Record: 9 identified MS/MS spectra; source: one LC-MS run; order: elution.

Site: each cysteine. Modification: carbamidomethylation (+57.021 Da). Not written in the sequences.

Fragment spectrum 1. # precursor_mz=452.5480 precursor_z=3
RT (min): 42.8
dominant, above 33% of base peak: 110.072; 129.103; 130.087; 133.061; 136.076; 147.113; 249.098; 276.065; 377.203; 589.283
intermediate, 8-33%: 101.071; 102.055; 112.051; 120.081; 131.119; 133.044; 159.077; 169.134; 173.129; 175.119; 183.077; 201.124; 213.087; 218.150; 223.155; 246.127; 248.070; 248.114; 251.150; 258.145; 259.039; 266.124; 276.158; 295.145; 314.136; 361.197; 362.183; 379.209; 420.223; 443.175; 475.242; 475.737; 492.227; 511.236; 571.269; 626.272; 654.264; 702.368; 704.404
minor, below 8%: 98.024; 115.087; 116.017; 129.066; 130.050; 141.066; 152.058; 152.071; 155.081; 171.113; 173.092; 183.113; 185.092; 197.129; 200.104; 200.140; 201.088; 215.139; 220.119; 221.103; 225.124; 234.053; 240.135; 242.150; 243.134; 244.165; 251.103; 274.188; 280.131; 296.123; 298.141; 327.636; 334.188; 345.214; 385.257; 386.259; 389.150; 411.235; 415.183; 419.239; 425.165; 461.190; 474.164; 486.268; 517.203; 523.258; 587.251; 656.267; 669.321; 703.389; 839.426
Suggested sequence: DCIQHIPDTEK
Certainty: 0.99
Precursor error: +2.5 ppm | Bonds covered: 9 of 10 | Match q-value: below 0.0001
Peak assignments: 589.283 = y(5), 147.113 = y(1), 110.072 = imm H, 129.103 = y(1)-H2O, 276.065 = b(2), 130.087 = y(1)-NH3, 377.203 = y(3), 379.209 = IQH internal, 475.242 = y(8)-H2O²⁺, 420.223 = y(7)²⁺, 475.737 = y(8)-NH3²⁺, 102.055 = imm E, 702.368 = y(6), 258.145 = y(2)-H2O, 295.145 = y(5)²⁺, 248.070 = a(2), 314.136 = PDT internal, 443.175 = PDTE internal, 654.264 = b(5), 133.044 = imm C(cam), 492.227 = y(4), 571.269 = y(5)-H2O, 276.158 = y(2), 101.071 = imm Q, 626.272 = a(5), 389.150 = b(3), 839.426 = y(7), 327.636 = b(5)²⁺, 517.203 = b(4), 296.123 = PDT-H2O internal

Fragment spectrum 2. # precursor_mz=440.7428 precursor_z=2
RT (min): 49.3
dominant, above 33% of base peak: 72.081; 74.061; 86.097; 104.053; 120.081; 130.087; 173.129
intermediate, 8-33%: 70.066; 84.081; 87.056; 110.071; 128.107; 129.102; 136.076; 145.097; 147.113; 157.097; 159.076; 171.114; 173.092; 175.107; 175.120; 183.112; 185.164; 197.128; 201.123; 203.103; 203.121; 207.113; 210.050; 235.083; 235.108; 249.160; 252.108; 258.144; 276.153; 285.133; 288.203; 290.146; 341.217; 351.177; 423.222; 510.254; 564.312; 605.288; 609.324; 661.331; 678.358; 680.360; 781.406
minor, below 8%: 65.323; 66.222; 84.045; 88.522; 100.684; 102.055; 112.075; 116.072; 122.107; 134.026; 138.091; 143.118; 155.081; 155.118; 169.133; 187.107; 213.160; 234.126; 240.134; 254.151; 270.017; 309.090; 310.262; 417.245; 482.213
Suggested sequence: VTAVSFEK
Certainty: 0.99
Precursor error: +1.0 ppm | Bonds covered: 7 of 7 | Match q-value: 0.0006
Peak assignments: 72.081 = imm V, 173.129 = a(2), 130.087 = y(1)-NH3, 120.081 = imm F, 74.061 = imm T, 680.360 = y(6), 129.102 = y(1)-H2O, 201.123 = b(2), 510.254 = y(4), 147.113 = y(1), 258.144 = y(2)-H2O, 781.406 = y(7), 183.112 = b(2)-H2O, 84.081 = imm K-NH3, 609.324 = y(5), 423.222 = y(3), 276.153 = y(2), 84.045 = imm E-H2O, 102.055 = imm E, 254.151 = b(3)-H2O

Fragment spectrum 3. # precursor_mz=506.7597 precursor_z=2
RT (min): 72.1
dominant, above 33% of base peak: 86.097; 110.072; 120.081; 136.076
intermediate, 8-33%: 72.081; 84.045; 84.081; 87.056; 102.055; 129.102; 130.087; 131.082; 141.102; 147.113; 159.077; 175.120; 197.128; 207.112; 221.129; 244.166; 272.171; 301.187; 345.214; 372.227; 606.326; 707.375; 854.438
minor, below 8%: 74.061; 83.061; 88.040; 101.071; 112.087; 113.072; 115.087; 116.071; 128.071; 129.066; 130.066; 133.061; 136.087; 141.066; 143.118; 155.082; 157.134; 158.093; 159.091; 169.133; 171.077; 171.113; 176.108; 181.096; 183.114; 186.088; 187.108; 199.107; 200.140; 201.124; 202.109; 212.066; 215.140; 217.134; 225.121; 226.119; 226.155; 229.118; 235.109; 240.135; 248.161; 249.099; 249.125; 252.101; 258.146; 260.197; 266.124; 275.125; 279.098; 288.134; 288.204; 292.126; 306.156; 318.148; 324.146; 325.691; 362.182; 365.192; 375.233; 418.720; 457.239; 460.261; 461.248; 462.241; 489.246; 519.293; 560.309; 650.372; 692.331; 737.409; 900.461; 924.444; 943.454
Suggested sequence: ASFTSFAGPK
Certainty: 0.99
Precursor error: +2.3 ppm | Bonds covered: 8 of 9 | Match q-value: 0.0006
Peak assignments: 120.081 = imm F, 707.375 = y(7), 147.113 = y(1), 129.102 = y(1)-H2O, 301.187 = y(3), 606.326 = y(6), 244.166 = y(2), 131.082 = a(2), 159.077 = b(2), 84.081 = imm K-NH3, 130.087 = y(1)-NH3, 854.438 = y(8), 372.227 = y(4), 519.293 = y(5), 74.061 = imm T, 141.066 = b(2)-H2O, 418.720 = y(8)-H2O²⁺, 226.155 = y(2)-H2O, 288.134 = b(3)-H2O, 924.444 = y(9)-NH3, 226.119 = AGP internal

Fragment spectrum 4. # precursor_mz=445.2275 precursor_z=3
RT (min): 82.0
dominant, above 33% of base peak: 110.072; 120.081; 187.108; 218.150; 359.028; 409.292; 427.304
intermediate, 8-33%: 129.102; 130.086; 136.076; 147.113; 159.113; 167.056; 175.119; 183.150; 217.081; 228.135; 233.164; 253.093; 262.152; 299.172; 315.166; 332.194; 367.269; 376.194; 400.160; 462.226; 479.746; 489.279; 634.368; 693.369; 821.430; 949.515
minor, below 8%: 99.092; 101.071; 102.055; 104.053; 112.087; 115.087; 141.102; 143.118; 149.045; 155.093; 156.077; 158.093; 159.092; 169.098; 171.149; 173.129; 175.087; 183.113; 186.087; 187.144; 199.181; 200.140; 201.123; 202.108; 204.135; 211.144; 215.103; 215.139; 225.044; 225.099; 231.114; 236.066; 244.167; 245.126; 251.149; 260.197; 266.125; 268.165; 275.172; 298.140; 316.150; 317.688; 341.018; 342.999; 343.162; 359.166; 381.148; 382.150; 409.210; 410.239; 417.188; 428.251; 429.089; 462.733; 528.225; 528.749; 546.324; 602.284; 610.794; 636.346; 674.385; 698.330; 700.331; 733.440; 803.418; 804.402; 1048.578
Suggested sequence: LFDHQGFLNSR
Certainty: 0.99
Precursor error: +2.4 ppm | Bonds covered: 8 of 10 | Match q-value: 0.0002
Peak assignments: 120.081 = imm F, 110.072 = imm H, 693.369 = y(6), 821.430 = y(7), 175.119 = y(1), 233.164 = a(2), 479.746 = b(8)²⁺, 315.166 = LNS internal, 489.279 = y(4), 262.152 = y(2), 400.160 = FDH internal, 101.071 = imm Q, 804.402 = y(7)-NH3, 636.346 = y(5), 359.166 = y(3)-NH3, 158.093 = y(1)-NH3, 528.749 = y(9)-NH3²⁺, 602.284 = y(10)-NH3²⁺, 245.126 = y(2)-NH3, 610.794 = y(10)²⁺, 112.087 = imm R-NH3, 698.330 = b(6), 528.225 = FDHQ internal, 803.418 = y(7)-H2O
Likely co-fragmented peptide: VSVVSEVPFSKR [z=3] - 187.108 = b(2), 634.368 = y(5), 733.440 = y(6), 949.515 = y(8), 1048.578 = y(9)

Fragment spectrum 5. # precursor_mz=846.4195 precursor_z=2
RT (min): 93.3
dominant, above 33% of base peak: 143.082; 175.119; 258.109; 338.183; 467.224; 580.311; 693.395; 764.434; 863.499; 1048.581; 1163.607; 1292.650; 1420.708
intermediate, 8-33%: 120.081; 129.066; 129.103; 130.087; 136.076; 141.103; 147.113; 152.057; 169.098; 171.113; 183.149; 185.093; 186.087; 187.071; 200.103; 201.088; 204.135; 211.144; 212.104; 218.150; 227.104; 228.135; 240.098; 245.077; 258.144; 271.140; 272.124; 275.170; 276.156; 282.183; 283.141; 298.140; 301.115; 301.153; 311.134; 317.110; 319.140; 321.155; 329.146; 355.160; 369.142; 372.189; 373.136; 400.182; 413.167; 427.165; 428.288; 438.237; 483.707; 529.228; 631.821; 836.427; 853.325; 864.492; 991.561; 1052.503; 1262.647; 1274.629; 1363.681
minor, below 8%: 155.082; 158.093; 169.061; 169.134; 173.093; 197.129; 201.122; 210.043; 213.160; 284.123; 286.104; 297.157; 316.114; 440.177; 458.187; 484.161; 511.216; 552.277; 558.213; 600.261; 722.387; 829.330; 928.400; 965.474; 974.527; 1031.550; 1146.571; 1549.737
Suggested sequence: LGGDSPLSENGLNYAGK
Certainty: 0.90
Precursor error: +4.9 ppm | Bonds covered: 12 of 16 | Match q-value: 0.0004
Peak assignments: 129.103 = y(1)-H2O, 136.076 = imm Y, 1262.647 = y(12), 147.113 = y(1), 1052.503 = y(10), 204.135 = y(2), 171.113 = b(2), 130.087 = y(1)-NH3, 631.821 = y(12)²⁺, 438.237 = y(4), 836.427 = y(8), 258.144 = y(3)-NH3, 228.135 = b(3), 275.170 = y(3), 965.474 = y(9), 552.277 = y(5), 722.387 = y(7)
Likely co-fragmented peptide: AAEGAENGQVAIIEYR [z=2] - 143.082 = b(2), 175.119 = y(1), 272.124 = b(3), 329.146 = b(4), 338.183 = y(2), 400.182 = b(5), 467.224 = y(3), 529.228 = b(6), 580.311 = y(4), 693.395 = y(5), 764.434 = y(6), 863.499 = y(7), 991.561 = y(8), 1048.581 = y(9)

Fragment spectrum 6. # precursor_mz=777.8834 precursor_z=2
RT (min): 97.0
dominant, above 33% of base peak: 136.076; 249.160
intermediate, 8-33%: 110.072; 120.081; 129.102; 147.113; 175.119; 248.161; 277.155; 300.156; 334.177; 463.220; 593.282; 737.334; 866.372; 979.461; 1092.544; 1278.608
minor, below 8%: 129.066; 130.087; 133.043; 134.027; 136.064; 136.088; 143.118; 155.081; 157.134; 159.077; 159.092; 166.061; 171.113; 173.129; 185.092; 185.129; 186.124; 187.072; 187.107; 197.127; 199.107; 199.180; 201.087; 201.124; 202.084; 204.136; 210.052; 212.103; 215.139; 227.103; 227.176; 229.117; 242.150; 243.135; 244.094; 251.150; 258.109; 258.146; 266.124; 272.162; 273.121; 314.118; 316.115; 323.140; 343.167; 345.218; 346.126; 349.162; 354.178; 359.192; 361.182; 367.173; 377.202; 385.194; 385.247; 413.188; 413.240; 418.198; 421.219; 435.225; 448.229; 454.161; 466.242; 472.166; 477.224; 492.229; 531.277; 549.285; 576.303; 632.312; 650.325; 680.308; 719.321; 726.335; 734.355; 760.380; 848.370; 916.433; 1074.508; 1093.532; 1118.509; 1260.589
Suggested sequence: YIGELLEGSTDETK
Certainty: 0.99
Precursor error: +4.0 ppm | Bonds covered: 12 of 13 | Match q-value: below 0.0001
Peak assignments: 249.160 = a(2), 136.076 = imm Y, 300.156 = IGE internal, 1278.608 = y(12), 737.334 = y(7), 277.155 = b(2), 979.461 = y(9), 866.372 = y(8), 147.113 = y(1), 129.102 = y(1)-H2O, 334.177 = b(3), 1092.544 = y(10), 463.220 = b(4), 248.161 = y(2), 593.282 = y(5), 435.225 = a(4), 199.180 = LL-CO internal, 130.087 = y(1)-NH3, 359.192 = y(3)-H2O, 187.072 = GE internal, 171.113 = IG internal, 848.370 = y(8)-H2O, 243.135 = EL internal, 413.240 = IGEL internal, 492.229 = y(4), 576.303 = b(5), 377.202 = y(3), 680.308 = y(6), 143.118 = IG-CO internal, 227.176 = LL internal, 1260.589 = y(12)-H2O, 215.139 = EL-CO internal, 346.126 = TDE internal, 159.077 = GE-CO internal, 719.321 = y(7)-H2O

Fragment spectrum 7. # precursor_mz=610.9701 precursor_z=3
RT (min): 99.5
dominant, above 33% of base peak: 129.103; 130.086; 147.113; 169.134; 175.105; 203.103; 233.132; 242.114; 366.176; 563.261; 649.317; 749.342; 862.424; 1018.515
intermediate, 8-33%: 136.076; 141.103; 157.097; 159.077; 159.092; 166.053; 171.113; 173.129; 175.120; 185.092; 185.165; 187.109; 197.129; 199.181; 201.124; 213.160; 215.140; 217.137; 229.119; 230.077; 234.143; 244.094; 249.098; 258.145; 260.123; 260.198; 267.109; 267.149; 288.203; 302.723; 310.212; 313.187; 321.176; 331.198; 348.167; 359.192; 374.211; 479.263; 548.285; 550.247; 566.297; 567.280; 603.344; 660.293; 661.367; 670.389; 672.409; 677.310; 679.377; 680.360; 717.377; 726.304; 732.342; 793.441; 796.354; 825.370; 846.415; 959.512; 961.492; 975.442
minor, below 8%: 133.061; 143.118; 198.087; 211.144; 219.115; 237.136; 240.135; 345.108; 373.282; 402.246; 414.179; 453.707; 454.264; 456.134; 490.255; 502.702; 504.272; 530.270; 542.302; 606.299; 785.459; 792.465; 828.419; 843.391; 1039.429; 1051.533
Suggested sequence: EHVLSLLDQM[Oxidation]VNDSSK
Certainty: 0.99
Precursor error: +3.0 ppm | Bonds covered: 12 of 15 | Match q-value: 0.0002
Peak assignments: 1018.515 = b(9)-NH3, 130.086 = y(1)-NH3, 147.113 = y(1), 129.103 = y(1)-H2O, 366.176 = b(3), 649.317 = y(6), 550.247 = y(5), 661.367 = b(6)-H2O, 267.109 = b(2), 249.098 = b(2)-H2O, 548.285 = b(5)-H2O, 321.176 = y(3), 679.377 = b(6), 796.354 = y(7), 348.167 = b(3)-H2O, 479.263 = b(4), 234.143 = y(2), 566.297 = b(5), 975.442 = y(9)-CH4SO, 1039.429 = y(9), 240.135 = b(4)²⁺, 453.707 = y(8)-H2O²⁺, 792.465 = b(7)

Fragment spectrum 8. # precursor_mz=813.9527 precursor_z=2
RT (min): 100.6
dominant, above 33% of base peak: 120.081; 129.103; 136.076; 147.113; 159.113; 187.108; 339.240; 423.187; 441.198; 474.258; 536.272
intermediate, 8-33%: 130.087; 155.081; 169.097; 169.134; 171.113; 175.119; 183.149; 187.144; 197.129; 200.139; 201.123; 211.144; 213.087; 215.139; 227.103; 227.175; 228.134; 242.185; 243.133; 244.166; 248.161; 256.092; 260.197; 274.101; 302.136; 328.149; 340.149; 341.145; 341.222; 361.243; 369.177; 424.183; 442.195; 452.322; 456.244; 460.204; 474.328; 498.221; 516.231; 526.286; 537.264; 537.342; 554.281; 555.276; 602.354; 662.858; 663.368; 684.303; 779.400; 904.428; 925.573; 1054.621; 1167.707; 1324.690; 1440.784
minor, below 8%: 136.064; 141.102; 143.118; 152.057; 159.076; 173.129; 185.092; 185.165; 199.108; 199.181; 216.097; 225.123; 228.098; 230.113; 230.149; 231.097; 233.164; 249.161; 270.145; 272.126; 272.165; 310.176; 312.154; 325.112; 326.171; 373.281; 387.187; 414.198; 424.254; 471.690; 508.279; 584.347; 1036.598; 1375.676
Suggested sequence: SVDGTIELPLKPETK
Certainty: 0.99
Precursor error: +2.0 ppm | Bonds covered: 9 of 14 | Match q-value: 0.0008
Peak assignments: 474.258 = y(4), 159.113 = a(2), 129.103 = y(1)-H2O, 339.240 = PLK internal, 147.113 = y(1), 187.108 = b(2), 1054.621 = y(9), 248.161 = y(2), 442.195 = b(5)-H2O, 925.573 = y(8), 130.087 = y(1)-NH3, 602.354 = y(5), 1167.707 = y(10), 302.136 = b(3), 341.145 = b(4)-H2O, 328.149 = PET internal, 555.276 = b(6)-H2O, 169.097 = b(2)-H2O, 1440.784 = y(13), 460.204 = b(5), 456.244 = y(4)-H2O, 452.322 = LPLK internal, 1036.598 = y(9)-H2O, 584.347 = y(10)²⁺, 230.149 = y(2)-H2O, 272.126 = VDG internal, 387.187 = DGTI internal

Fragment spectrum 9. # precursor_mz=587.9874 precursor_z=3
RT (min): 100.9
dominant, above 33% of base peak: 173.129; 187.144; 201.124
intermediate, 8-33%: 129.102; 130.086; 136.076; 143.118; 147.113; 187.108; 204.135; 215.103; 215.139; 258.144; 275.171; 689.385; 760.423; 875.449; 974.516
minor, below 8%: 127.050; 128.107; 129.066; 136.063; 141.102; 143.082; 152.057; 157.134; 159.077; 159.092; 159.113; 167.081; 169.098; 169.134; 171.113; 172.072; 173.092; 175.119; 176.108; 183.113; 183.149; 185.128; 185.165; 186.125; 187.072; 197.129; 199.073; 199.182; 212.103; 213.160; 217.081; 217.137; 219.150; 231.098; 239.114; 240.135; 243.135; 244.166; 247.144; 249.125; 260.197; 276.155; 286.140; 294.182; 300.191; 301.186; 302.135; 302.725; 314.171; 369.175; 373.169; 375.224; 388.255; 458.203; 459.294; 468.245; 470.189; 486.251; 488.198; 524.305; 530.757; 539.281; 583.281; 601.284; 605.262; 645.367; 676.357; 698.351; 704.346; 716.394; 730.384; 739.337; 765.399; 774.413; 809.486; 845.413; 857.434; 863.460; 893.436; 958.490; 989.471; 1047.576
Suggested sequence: TLEELEHTHLALVEK
Certainty: 0.98
Precursor error: +5.4 ppm | Bonds covered: 7 of 14 | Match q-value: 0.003
Peak assignments: 187.144 = a(2), 147.113 = y(1), 129.102 = y(1)-H2O, 215.139 = b(2), 130.086 = y(1)-NH3, 258.144 = y(2)-H2O, 774.413 = y(13)²⁺, 276.155 = y(2), 197.129 = b(2)-H2O, 375.224 = y(3), 765.399 = y(13)-H2O²⁺, 524.305 = y(9)²⁺, 1047.576 = y(9), 809.486 = y(7), 645.367 = y(11)²⁺
Likely co-fragmented peptide: SLVDATEALAGK [z=2] - 201.124 = b(2), 204.135 = y(2), 275.171 = y(3), 300.191 = b(3), 388.255 = y(4), 459.294 = y(5), 689.385 = y(7), 760.423 = y(8), 875.449 = y(9), 974.516 = y(10)

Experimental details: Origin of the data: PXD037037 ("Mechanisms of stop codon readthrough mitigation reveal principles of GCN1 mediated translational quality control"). Organisms in this study: Caenorhabditis elegans and Homo sapiens. Protease for the digest: trypsin. Acquired on Q Exactive HF with HCD.